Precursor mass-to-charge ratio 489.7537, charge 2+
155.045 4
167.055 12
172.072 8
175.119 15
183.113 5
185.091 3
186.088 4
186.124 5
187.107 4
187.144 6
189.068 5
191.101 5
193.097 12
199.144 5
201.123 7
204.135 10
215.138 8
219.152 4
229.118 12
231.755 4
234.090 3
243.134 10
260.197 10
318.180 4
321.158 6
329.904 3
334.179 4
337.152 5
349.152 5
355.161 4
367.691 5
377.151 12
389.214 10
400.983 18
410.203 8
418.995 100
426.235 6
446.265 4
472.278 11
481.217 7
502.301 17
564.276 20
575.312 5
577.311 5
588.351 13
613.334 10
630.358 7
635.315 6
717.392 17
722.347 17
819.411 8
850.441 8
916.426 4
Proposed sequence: GAGYQLANGK
Match confidence: 99%
Other possibilities: -
Precursor error: -0.2 ppm | Intensity explained: 17% | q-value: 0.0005 | Source protein: Fructose-1,6-bisphosphate aldolase/phosphatase (fbp, O67659) | Residues: 293-302 | Precursor neutral mass: 977.493 Da | Peptide ends: one end was not made by the enzyme
Peak annotations: b3 = 186.088, y2-H2O = 186.124, y2-NH3 = 187.107, y2 = 204.135, y3 = 318.180, a4 = 321.158, b4 = 349.152, y4 = 389.214, y5 = 502.301, y6-NH3 = 613.334, y6 = 630.358, y8 = 850.441

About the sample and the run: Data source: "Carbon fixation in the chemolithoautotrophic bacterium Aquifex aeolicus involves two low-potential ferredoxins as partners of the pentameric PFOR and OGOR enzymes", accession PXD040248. Sample: Aquifex aeolicus. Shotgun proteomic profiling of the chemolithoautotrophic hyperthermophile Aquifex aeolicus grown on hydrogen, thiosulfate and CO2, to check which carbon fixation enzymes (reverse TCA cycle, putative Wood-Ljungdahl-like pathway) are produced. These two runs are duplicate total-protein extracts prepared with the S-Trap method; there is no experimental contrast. Recorded for this sample: strain: VF5; material: cells; medium: SME mineral medium with thiosulfate under H2/CO2; time: late exponential phase; extract: total protein extract (5% SDS), S-Trap digestion. Cleaved with trypsin. Mass spectrometer: Q Exactive. Fragmentation method: HCD.